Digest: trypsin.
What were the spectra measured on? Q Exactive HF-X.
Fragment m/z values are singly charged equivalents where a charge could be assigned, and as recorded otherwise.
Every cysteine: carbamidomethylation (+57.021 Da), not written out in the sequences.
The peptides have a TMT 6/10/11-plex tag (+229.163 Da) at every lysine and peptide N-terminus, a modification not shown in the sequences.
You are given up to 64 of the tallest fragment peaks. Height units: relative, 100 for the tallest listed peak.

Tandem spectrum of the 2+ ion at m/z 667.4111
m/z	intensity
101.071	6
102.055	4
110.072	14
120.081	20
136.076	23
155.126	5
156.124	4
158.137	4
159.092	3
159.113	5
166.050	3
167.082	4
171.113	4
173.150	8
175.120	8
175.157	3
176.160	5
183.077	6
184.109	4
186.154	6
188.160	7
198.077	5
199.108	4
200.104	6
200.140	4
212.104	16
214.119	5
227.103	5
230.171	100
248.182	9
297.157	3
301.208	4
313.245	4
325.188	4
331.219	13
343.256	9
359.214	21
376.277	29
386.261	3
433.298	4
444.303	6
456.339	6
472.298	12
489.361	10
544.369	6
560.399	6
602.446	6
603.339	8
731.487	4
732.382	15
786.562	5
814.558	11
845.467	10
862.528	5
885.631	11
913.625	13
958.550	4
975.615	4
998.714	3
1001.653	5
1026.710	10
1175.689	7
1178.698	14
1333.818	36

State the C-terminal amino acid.
Lysine (K)

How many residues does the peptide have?
Residue count: 7.

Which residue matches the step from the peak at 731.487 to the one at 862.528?
With a residue mass of 131.040, methionine (M) matches the gap of 131.041.

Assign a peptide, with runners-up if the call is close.
1. ELMELLK: 99%

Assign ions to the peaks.
376.277 [y1], 489.361 [y2], 602.446 [y3], 731.487 [y4], 862.528 [y5], 975.615 [y6], 359.214 [b1], 472.298 [b2], 603.339 [b3], 732.382 [b4], 845.467 [b5], 958.550 [b6], 331.219 [a1], 444.303 [a2], 1333.818 [prec], 102.055 [imm(E)], 230.171 [whole tag]

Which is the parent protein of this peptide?
Lymphoid-specific helicase (HELLS, Q9NRZ9), residues 770 to 776.

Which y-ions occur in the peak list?
y1, y2, y3, y4, y5 and y6.

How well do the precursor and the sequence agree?
The m/z calculates to 667.4119, so the error is -1.2 ppm.